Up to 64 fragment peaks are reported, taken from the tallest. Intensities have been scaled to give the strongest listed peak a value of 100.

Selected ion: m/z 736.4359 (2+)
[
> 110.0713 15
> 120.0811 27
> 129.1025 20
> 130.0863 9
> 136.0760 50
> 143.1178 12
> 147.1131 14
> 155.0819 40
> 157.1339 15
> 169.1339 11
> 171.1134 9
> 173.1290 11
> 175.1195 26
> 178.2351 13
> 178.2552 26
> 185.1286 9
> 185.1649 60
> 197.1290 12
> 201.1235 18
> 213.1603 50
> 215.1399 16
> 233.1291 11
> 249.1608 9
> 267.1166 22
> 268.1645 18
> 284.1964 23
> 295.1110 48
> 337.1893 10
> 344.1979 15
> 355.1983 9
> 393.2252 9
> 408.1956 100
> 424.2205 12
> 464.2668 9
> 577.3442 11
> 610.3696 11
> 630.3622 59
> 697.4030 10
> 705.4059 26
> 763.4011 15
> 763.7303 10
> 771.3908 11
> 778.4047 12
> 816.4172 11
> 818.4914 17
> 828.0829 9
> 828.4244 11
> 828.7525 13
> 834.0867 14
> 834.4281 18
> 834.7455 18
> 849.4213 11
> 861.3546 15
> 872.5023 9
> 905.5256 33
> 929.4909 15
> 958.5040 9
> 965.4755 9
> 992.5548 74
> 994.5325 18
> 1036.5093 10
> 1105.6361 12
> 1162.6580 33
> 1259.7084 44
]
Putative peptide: VIPGISSIQLAFAR
Chance of being right: 99%
Close rivals: none close
Calculated monoisotopic mass: 1470.8558 Da; Mass error: +0.9 ppm; Cleavages seen: 11 of 13; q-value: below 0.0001; Precursor neutral mass: 1470.857 Da; Order not shown by the fragments: V1-I2, F12-A13
Matched peaks:
[
> 110.0713 15 [?]
> 120.0811 27 [immonium F]
> 129.1025 20 [?]
> 130.0863 9 [?]
> 136.0760 50 [?]
> 143.1178 12 [?]
> 147.1131 14 [?]
> 155.0819 40 [?]
> 157.1339 15 [?]
> 169.1339 11 [?]
> 171.1134 9 [?]
> 173.1290 11 [?]
> 175.1195 26 [y1]
> 178.2351 13 [?]
> 178.2552 26 [?]
> 185.1286 9 [?]
> 185.1649 60 [a2]
> 197.1290 12 [?]
> 201.1235 18 [?]
> 213.1603 50 [b2]
> 215.1399 16 [?]
> 233.1291 11 [?]
> 249.1608 9 [?]
> 267.1166 22 [?]
> 268.1645 18 [internal IPG]
> 284.1964 23 [?]
> 295.1110 48 [?]
> 337.1893 10 [?]
> 344.1979 15 [?]
> 355.1983 9 [internal PGIS]
> 393.2252 9 [y3]
> 408.1956 100 [?]
> 424.2205 12 [?]
> 464.2668 9 [y4]
> 577.3442 11 [y5]
> 610.3696 11 [?]
> 630.3622 59 [y12(2+)]
> 697.4030 10 [?]
> 705.4059 26 [y6]
> 763.4011 15 [?]
> 763.7303 10 [?]
> 771.3908 11 [?]
> 778.4047 12 [?]
> 816.4172 11 [?]
> 818.4914 17 [y7]
> 828.0829 9 [?]
> 828.4244 11 [?]
> 828.7525 13 [?]
> 834.0867 14 [?]
> 834.4281 18 [?]
> 834.7455 18 [?]
> 849.4213 11 [?]
> 861.3546 15 [?]
> 872.5023 9 [?]
> 905.5256 33 [y8]
> 929.4909 15 [?]
> 958.5040 9 [?]
> 965.4755 9 [?]
> 992.5548 74 [y9]
> 994.5325 18 [?]
> 1036.5093 10 [?]
> 1105.6361 12 [y10]
> 1162.6580 33 [y11]
> 1259.7084 44 [y12]
]

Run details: The sample under study is from Moorella thermoacetica ATCC 39073. Recorded for this sample: strain: ATCC 39073. Protein digestion was performed with trypsin. Fragmentation: HCD; instrument: Orbitrap Fusion Lumos.